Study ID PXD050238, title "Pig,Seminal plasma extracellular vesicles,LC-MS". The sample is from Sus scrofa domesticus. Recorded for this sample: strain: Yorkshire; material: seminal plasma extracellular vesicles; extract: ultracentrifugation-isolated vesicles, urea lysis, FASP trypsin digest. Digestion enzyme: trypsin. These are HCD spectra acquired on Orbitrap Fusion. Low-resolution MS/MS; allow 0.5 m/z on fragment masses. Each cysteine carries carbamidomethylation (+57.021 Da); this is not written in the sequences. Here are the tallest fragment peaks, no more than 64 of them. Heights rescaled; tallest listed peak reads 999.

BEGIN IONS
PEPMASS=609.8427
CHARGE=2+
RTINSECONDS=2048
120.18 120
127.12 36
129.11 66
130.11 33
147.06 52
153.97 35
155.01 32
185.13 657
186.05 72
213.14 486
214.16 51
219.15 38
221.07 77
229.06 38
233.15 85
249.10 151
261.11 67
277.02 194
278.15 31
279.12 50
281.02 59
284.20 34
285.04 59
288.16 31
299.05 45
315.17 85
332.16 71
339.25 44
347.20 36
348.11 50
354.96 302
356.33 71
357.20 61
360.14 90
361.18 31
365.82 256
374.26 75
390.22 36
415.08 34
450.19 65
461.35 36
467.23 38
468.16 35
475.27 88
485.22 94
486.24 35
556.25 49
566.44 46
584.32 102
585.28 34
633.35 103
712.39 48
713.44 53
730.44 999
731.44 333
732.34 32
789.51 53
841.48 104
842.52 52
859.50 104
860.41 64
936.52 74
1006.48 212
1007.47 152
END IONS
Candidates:
1) VLFEPGTTQVK: high, 99%
Molecular formula: C56H91N13O17; Theoretical neutral mass: 1217.6656 Da; Precursor mass error: +4.3 ppm; Intensity explained: 63%; Bonds covered: 7 of 10; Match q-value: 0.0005
Peak annotations: 147.06 y1, 374.26 y3, 475.27 y4, 633.35 y6, 730.44 y7, 365.82 y7 2+, 859.50 y8, 1006.48 y9, 213.14 b2, 360.14 b3, 129.11 y1-H2O, 229.06 y2-NH3, 712.39 y7-H2O, 713.44 y7-NH3, 841.48 y8-H2O, 185.13 a2, 332.16 a3, 461.35 a4, 120.18 Imm-F, 361.18 b3 iso1, 731.44 y7 iso1, 842.52 y8-H2O iso1, 860.41 y8 iso1, 1007.47 y9 iso1